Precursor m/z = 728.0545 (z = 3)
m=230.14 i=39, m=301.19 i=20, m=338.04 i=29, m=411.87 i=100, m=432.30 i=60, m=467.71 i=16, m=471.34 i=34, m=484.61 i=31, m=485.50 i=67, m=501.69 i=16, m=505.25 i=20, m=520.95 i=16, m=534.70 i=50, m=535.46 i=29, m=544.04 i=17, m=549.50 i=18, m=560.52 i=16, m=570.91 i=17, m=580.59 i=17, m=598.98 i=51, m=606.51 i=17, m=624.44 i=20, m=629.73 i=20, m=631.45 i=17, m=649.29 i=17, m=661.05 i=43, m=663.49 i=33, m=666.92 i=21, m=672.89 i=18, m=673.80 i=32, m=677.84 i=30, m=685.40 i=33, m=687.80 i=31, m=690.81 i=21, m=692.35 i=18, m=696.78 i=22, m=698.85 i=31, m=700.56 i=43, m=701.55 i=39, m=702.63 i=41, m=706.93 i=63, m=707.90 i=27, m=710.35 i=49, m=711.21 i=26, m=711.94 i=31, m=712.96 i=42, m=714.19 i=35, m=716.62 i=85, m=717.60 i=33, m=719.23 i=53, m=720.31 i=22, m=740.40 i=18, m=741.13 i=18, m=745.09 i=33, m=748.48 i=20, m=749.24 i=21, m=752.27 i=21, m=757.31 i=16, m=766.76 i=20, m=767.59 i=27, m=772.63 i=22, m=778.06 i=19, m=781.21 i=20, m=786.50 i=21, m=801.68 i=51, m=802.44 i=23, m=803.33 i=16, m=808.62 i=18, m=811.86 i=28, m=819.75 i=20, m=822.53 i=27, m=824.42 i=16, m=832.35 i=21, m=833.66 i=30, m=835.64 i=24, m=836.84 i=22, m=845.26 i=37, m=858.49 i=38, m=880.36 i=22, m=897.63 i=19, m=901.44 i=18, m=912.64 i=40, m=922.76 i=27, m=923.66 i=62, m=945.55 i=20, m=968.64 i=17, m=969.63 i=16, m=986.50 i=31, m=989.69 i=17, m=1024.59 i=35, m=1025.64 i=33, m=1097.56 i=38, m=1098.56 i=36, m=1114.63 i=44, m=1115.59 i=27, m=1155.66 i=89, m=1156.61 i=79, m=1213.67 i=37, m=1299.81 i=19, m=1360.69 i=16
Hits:
1. (tmt)-LLTQHFVQENYLEYR | firm
Molecular formula: C98[13C]4H153N24[15N]O28 | Calculated monoisotopic mass: 2181.1421 Da | Mass error: -0.2 ppm | Matched intensity: 20% | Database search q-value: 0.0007 | Organism: Homo sapiens | Order not shown by the fragments: L1-Q4, N10-L12, Y14-R15
Ions assigned:
  338.04 y2
  411.87 b5++
  485.50 b6++
  534.70 b7++
  598.98 b8++
  663.49 b9++
  685.40 b4
  749.24 y11++
  822.53 b5
  858.49 b12++
  986.50 y7
  1114.63 y8
  1115.59 y8 M+1
  1213.67 y9
  1360.69 y10

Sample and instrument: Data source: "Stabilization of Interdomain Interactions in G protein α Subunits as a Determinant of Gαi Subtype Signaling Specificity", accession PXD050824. The analysed material came from Homo sapiens. Digestion enzyme: trypsin. These are CID spectra acquired on Orbitrap Fusion. MS2 resolution: low (0.5 m/z tolerance).